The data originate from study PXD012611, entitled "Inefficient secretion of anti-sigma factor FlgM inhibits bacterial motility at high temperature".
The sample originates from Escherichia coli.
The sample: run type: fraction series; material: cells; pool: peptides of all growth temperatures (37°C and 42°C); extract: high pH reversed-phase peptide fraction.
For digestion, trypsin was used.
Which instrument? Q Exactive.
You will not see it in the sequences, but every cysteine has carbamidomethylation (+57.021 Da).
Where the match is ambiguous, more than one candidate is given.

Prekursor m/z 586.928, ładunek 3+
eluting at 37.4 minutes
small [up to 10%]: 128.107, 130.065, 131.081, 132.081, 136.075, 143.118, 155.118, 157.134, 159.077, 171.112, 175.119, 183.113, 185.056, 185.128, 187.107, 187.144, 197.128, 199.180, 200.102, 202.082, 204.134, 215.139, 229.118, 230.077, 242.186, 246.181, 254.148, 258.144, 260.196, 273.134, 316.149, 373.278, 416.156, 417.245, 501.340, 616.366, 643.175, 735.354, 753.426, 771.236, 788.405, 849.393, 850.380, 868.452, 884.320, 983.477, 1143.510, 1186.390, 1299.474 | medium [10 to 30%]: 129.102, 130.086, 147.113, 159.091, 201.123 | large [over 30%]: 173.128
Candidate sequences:
* TVDNWCDDHDQILK - confident
Modified residues: only the fixed ones
Calculated monoisotopic mass: 1757.7679 Da
Source protein: Exu regulon transcriptional regulator (exuR, P0ACL3)
Residues: 187-200
Taxon: Escherichia coli
Observed mass: 1757.762 Da
Residues whose order the peaks leave open: T1-V2, N4-W5
Identified fragments:
* 129.102 = y(1)-H2O
* 130.086 = y(1)-NH3
* 147.113 = y(1)
* 159.091 = imm(W)
* 173.128 = a(2)
* 183.113 = b(2)-H2O
* 187.144 = y(3) 2+
* 201.123 = b(2)
* 202.082 = internal DN-CO
* 230.077 = internal DN
* 242.186 = y(2)-H2O
* 260.196 = y(2)
* 316.149 = b(3)
* 373.278 = y(3)
* 416.156 = internal DNW
* 501.340 = y(4)
* 616.366 = y(5)
* 753.426 = y(6)
* 868.452 = y(7)
* 983.477 = y(8)
* 1143.510 = y(9)